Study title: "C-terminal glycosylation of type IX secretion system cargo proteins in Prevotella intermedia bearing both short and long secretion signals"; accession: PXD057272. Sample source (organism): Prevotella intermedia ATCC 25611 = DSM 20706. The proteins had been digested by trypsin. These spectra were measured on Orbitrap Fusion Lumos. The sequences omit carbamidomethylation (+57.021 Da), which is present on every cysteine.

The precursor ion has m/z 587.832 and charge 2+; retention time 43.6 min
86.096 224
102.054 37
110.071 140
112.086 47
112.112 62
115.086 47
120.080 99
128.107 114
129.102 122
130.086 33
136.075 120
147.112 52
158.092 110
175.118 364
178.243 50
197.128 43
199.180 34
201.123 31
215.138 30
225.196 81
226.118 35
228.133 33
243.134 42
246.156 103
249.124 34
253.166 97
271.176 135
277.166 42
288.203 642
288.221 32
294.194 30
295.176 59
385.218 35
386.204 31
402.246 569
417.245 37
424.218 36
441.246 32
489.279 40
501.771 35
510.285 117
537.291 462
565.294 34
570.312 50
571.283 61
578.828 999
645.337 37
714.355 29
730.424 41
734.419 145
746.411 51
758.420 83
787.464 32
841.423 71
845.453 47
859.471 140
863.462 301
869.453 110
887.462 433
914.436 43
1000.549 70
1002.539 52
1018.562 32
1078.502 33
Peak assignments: 86.096: immonium L/I, 102.054: immonium E, 112.086: immonium R-NH3, 120.080: immonium F, 128.107: a1, 158.092: y1-NH3, 175.118: y1, 215.138: int LE-CO, 243.134: int LE, 271.176: y2-NH3, 288.203: y2, 294.194: b2-H2O, 295.176: b2-NH3, 417.245: y3, 424.218: b3-NH3, 441.246: b3, 501.771: y8-NH3++, 510.285: y8++, 571.283: b4-NH3, 578.828: precursor-H2O++, 645.337: b5, 730.424: a6, 734.419: y6, 758.420: b6, 845.453: y7-H2O, 859.471: a7, 863.462: y7, 869.453: b7-H2O, 887.462: b7, 1000.549: b8, 1002.539: y8-NH3
Top candidate: (ac)-LREFGLELR
Match confidence: very likely
PTMs: acetylation on the N-terminus
Chemical formula: C53H87N15O15
Theoretical neutral mass: 1173.6506 Da
Share of listed intensity explained: 64%
Cleavages seen: 7 of 8
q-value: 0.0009
Neutral mass: 1173.649 Da
Residues the ladder does not order: F4-G5